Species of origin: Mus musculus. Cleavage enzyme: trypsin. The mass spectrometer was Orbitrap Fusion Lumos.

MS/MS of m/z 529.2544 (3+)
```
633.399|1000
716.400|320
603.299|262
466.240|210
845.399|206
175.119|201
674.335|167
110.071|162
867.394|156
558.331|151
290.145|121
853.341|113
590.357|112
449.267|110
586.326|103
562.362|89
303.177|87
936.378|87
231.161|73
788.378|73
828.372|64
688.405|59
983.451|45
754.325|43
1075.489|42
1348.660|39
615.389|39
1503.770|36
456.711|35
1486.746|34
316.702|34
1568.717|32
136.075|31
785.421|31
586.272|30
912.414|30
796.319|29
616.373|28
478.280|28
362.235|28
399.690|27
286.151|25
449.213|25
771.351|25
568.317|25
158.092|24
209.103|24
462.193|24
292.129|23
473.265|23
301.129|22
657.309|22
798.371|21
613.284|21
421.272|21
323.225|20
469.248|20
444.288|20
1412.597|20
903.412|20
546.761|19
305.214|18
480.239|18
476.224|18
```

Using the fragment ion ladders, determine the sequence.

A precursor at m/z 529.2544 with charge 3+ means a neutral mass of 1584.741 Da.

The y series goes from the C-terminus, and its starting value is water plus a proton (19.018):
y1 175.119: +156.101 = R
y2 303.177: +128.058 = Q
y3 466.240: +163.063 = Y
y4 603.299: +137.059 = H
y5 674.335: +71.036 = A
y6 788.378: +114.043 = N
y7 845.399: +57.021 = G
Delta mass, final y ion to intact peptide (MH+): 740.35 = a stretch of undetermined residues

Reading from the N-terminal end, the b series starts at a proton (1.007):
b2 590.357: +589.350 = a gap that fits E + R, or V + W, after taking off the terminal +304.21 (order open)
b? 798.371: +208.014 = a stretch of undetermined residues
b? 912.414: +114.043 = N
b? 983.451: +71.037 = A

Joining the ladders at b 590.357 and y 845.399: 151.00 = C(+47.98)

The steps fix [589.350 Da]C[Trioxidation]GNAHYQR, where a mass stands for residues that they leave open.

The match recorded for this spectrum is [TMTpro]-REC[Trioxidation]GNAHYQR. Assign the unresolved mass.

[TMTpro]-RE weighs 589.351, for the gap of 589.350.
Total: 1584.739 Da calculated, 1584.741 Da from the precursor.

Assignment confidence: very likely, 90%
Peaks accounted for:
603.299 y4
466.240 y3
845.399 y7
175.119 y1
674.335 y5
110.071 imm H
590.357 b2
562.362 a2
303.177 y2
231.161 b1^2+
788.378 y6
828.372 y7-17
983.451 b6
456.711 b5^2+
136.075 imm Y
586.272 y4-17
912.414 b5
399.690 b4^2+
286.151 y2-17
449.213 y3-17
771.351 y6-17
158.092 y1-17
209.103 internal AH
292.129 internal YQ
301.129 internal HY
657.309 y5-17
798.371 b4
305.214 whole tag